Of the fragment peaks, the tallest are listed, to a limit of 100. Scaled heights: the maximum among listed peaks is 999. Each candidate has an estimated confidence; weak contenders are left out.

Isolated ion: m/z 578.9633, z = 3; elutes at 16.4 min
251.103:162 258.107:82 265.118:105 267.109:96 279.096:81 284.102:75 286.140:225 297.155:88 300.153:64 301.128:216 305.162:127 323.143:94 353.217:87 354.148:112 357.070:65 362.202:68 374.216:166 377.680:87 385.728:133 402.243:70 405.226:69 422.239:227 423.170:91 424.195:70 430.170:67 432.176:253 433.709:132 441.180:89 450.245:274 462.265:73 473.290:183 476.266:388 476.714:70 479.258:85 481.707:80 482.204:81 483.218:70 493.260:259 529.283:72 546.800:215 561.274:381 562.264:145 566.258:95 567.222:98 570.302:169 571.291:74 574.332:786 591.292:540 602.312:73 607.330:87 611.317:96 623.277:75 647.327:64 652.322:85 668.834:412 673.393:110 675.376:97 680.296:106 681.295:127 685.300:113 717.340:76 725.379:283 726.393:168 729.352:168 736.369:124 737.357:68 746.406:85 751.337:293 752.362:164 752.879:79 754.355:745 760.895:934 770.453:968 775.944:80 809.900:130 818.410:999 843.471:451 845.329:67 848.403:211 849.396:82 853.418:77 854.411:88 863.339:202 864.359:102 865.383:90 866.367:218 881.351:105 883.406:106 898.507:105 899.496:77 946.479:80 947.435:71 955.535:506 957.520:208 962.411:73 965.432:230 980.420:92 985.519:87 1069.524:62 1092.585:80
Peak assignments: 374.22 y3+; 473.29 y4+; 574.33 y5+; 673.39 y6+; 770.45 y7+; 385.73 y7++; 898.51 y8+; 955.54 y9+; 1092.59 y10+; 546.80 y10++; 611.32 y11++; 668.83 y12++; 725.38 y13++; 760.90 y14++; 818.41 y15++; 286.14 b3+; 965.43 b9+; 483.22 b9++; 602.31 y11-H2O++; 809.90 y15-NH3++; 947.44 b9-H2O+; 736.37 b14-H2O++; 300.15 internal-DAL
Candidates, best first:
1. VDALDEHGQPVTVQAR	near certain, 99%
Modifications: none; Chemical formula: C73H119N23O26; Calculated mass: 1733.8697 Da; Precursor error: -0.9 ppm; Bond coverage: 13 of 15; Organism: Myxococcus xanthus; Observed mass: 1733.868 Da; Stretches of unproven order: Q14-R16

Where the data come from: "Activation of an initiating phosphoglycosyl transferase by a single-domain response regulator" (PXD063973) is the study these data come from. The sample derives from Myxococcus xanthus DK 1622. Sample details: strain: DK1622 background; material: cells. Protease: trypsin. Spectra were recorded on Orbitrap Exploris 480 using HCD fragmentation.